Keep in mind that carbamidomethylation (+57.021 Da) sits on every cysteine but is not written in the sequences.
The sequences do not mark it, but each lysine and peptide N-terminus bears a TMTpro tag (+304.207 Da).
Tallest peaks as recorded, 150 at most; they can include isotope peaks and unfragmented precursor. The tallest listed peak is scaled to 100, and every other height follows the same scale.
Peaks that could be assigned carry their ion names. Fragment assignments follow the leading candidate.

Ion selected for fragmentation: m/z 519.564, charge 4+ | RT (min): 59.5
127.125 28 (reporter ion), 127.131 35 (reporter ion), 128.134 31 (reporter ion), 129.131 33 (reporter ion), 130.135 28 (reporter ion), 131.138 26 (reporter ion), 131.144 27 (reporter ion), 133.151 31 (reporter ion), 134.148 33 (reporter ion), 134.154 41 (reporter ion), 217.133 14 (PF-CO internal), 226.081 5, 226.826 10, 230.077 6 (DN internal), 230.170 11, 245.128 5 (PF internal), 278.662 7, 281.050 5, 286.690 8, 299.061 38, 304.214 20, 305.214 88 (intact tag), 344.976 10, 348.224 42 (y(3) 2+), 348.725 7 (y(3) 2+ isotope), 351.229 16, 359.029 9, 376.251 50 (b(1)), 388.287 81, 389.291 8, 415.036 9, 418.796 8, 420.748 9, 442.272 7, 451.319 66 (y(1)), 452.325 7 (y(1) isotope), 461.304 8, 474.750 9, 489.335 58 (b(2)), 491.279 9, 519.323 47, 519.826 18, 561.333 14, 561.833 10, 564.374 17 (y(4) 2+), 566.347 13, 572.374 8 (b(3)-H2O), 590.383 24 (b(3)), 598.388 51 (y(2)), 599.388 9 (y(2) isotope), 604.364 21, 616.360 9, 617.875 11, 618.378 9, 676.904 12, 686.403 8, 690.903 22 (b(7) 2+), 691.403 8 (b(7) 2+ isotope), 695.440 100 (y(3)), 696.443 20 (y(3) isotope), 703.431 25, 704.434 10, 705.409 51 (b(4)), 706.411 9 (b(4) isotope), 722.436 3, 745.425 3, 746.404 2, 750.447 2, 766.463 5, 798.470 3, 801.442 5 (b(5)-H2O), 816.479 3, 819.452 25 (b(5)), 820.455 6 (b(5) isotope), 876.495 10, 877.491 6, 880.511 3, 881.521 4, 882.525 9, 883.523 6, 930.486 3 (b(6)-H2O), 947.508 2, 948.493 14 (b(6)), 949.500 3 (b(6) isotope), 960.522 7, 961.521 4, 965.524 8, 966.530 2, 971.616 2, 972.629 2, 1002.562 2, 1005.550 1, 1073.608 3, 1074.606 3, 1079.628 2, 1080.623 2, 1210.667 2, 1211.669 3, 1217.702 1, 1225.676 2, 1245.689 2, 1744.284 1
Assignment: ALTDNEKPFK (prob. 0.99)
Calculated monoisotopic mass: 2074.2244 Da
Share of listed intensity explained: 63%
Bond coverage: 9 of 9
Organism: Bdellovibrio bacteriovorus
Stretches of unproven order: none

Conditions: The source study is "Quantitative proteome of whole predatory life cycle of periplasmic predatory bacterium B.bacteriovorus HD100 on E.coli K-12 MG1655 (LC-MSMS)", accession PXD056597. The biological source of the sample is Bdellovibrio bacteriovorus HD100. Conditions of this sample: strain: HD100 and K-12 MG1655; material: cell pellet; genotype: wild type; medium: Ca/HEPES buffer. Digestion was done with trypsin. Tandem mass spectra were obtained on Orbitrap Fusion Lumos.